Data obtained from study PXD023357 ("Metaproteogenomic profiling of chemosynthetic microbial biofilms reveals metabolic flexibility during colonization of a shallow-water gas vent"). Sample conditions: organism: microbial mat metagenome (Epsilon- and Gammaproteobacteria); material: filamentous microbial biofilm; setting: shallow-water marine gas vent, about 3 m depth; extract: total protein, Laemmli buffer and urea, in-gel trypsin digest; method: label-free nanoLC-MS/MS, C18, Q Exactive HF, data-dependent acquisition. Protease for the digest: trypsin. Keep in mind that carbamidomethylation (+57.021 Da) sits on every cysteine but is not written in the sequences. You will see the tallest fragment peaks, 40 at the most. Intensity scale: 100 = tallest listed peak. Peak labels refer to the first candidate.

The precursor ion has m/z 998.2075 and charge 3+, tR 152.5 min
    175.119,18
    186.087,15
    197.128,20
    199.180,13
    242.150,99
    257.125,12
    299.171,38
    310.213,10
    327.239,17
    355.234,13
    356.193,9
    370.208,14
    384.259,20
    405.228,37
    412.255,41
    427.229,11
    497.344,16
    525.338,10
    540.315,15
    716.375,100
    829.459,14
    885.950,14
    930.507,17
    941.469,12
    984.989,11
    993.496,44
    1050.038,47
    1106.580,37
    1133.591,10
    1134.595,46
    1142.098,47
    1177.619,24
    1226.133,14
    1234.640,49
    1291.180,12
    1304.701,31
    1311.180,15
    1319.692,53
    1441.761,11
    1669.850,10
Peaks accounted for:
y1: 175.119
internal-NA: 186.087
internal-PV: 197.128
b3: 242.150
internal-NAA: 257.125
internal-INA: 299.171
internal-IPV: 310.213
a4: 327.239
b4: 355.234
internal-GINA: 356.193
internal-INAA: 370.208
a5: 384.259
y3: 405.228
b5: 412.255
a6: 497.344
b6: 525.338
y6: 716.375
y7: 829.459
y17²⁺: 885.950
y8: 930.507
y18-NH3²⁺: 941.469
y19-NH3²⁺: 984.989
y19²⁺: 993.496
y20²⁺: 1050.038
y21²⁺: 1106.580
y22-NH3²⁺: 1133.591
y10: 1134.595
y22²⁺: 1142.098
y23²⁺: 1177.619
y24-NH3²⁺: 1226.133
y24²⁺: 1234.640
y25²⁺: 1291.180
y12: 1304.701
y26-NH3²⁺: 1311.180
y26²⁺: 1319.692
y13: 1441.761
y16: 1669.850
Peptide candidates:
1. GALIGINAAILSQTGGNHGIGFTIPVDMVR (99%)
Molecular formula: C132H218N38O39S | Precursor error: +1.4 ppm | Explained intensity: 96% | Backbone bonds with an ion: 19 of 29 | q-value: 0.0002 | Precursor neutral mass: 2991.601 Da